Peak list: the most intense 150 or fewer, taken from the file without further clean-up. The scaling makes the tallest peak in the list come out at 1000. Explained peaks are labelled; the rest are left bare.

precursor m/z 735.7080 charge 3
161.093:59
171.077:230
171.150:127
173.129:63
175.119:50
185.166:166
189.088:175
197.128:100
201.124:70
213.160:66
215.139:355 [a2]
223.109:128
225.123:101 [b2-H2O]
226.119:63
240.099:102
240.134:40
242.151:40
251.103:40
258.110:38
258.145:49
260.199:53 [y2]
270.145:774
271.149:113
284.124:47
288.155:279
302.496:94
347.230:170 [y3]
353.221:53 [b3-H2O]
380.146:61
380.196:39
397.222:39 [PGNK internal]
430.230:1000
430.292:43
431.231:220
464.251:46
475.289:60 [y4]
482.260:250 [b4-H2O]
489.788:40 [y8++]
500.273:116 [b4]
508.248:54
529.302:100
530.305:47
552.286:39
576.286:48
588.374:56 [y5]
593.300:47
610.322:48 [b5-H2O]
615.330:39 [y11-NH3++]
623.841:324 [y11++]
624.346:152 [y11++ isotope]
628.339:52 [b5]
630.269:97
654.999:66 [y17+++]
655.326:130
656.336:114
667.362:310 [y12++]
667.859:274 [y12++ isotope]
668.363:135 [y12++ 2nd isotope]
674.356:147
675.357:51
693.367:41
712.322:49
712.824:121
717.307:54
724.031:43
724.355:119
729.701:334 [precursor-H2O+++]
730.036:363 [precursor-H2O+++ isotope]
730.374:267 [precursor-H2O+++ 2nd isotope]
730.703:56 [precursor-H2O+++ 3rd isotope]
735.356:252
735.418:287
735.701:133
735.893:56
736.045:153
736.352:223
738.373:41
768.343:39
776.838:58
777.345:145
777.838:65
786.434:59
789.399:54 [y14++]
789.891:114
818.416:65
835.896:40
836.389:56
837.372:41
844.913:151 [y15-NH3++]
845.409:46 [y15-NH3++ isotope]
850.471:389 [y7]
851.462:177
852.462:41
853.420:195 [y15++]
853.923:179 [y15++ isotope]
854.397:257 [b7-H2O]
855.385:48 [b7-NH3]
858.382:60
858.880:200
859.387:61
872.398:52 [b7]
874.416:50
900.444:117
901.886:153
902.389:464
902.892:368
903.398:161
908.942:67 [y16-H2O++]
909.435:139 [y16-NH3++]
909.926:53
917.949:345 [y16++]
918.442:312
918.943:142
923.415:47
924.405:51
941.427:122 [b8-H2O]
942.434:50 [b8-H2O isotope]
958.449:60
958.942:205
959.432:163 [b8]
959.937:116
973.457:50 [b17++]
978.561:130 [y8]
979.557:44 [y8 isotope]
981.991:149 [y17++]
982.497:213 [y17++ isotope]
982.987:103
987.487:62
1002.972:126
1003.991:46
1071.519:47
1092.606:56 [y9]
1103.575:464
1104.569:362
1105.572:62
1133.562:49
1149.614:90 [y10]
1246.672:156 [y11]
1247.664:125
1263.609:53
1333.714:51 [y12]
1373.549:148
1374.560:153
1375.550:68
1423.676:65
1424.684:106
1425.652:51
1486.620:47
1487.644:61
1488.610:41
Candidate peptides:
* ELKEQQ[Deamidated]DSPGNKDFLQSLK	95%
Chemical formula: C95H153N25O35
Theoretical neutral mass: 2204.0961 Da
Mass error: +2.8 ppm
Taxon: Homo sapiens
Residues whose order the peaks leave open: E1-L2, Q6-D7, D13-F14, L18-K19

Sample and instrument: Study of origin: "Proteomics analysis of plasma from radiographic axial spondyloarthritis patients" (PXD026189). This one is from Homo sapiens. Recorded for this sample: material: depleted plasma; time: baseline; treatment: none (pre-treatment); clinical group: axial spondyloarthritis, non-responder. Enzyme used for proteolysis: trypsin. Spectrometer: Q Exactive HF.